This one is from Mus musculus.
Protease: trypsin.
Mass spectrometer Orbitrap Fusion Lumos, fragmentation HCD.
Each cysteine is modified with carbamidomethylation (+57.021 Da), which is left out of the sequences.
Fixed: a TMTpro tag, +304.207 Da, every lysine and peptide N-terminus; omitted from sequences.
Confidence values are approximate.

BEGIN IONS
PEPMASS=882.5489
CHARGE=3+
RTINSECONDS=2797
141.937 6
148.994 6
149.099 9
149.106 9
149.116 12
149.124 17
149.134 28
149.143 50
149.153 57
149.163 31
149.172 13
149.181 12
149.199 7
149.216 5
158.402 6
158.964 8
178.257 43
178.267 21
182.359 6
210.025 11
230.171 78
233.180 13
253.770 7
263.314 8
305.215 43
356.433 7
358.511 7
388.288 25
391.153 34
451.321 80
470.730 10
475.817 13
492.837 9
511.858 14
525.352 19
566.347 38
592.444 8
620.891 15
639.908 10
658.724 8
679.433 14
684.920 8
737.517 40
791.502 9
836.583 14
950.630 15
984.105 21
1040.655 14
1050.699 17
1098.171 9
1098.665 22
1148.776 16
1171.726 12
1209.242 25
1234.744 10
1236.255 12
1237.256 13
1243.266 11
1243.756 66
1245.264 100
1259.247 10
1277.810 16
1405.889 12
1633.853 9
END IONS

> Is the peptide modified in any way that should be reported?
No modification to report.

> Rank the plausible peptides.
KVNVVEQEKIDK
Assignment confidence: 99%

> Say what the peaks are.
305.215 is whole tag; 451.321 is y_1; 475.817 is b_3(2+); 525.352 is b_4(2+); 566.347 is y_2; 620.891 is y_5(2+); 679.433 is y_3; 684.920 is y_6(2+); 737.517 is b_1; 836.583 is b_2; 950.630 is b_3; 984.105 is b_9(2+); 1040.655 is b_10(2+); 1098.171 is b_11(2+); 1098.665 is b_11(2+)+i; 1148.776 is b_5; 1277.810 is b_6

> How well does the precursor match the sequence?
With a calculated m/z of 882.5496, the error comes to -0.8 ppm.